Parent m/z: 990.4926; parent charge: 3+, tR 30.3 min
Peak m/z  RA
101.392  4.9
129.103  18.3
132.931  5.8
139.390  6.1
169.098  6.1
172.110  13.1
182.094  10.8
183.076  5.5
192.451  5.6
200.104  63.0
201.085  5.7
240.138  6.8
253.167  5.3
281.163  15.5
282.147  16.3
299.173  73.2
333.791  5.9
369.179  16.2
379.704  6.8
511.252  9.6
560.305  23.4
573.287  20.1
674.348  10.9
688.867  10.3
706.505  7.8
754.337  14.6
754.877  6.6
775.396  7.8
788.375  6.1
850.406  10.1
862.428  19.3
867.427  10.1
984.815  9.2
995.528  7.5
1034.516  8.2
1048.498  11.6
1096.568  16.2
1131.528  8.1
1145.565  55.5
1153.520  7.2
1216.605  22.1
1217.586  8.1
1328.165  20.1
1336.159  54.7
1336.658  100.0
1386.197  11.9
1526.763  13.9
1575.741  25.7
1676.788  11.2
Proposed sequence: QAVPAAEAANELKTPMMAPWSTNPNTTK (confidence 0.90)
Modified residues: none; Calculated monoisotopic mass: 2968.4423 Da; Mass error: +4.6 ppm; From protein: Branched-chain amino acid ABC transporter substrate-binding protein (C3Y92_15025, A0A4P6HST2); Measured neutral mass: 2968.456 Da
Peak annotations:
ion	m/z
y5+	560.305
y6+	674.348
y7+	775.396
y8+	862.428
y9+	1048.498
y10+	1145.565
y10++	573.287
y11+	1216.605
y14+	1575.741
y14++	788.375
y15+	1676.788
y25++	1336.159
b2+	200.104
b3+	299.173
y1-H2O+	129.103
b2-H2O+	182.094
b2-NH3+	183.076
b3-H2O+	281.163
b3-NH3+	282.147
b14-H2O++	688.867
a2+	172.110
prec-NH3+++	984.815
PA internal	169.098
PAAE internal	369.179
PAAEAA internal	511.252
y25++ isotope	1336.658

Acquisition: The enzyme used for digestion was trypsin. MS instrument: Orbitrap Exploris 480 | fragmentation: HCD.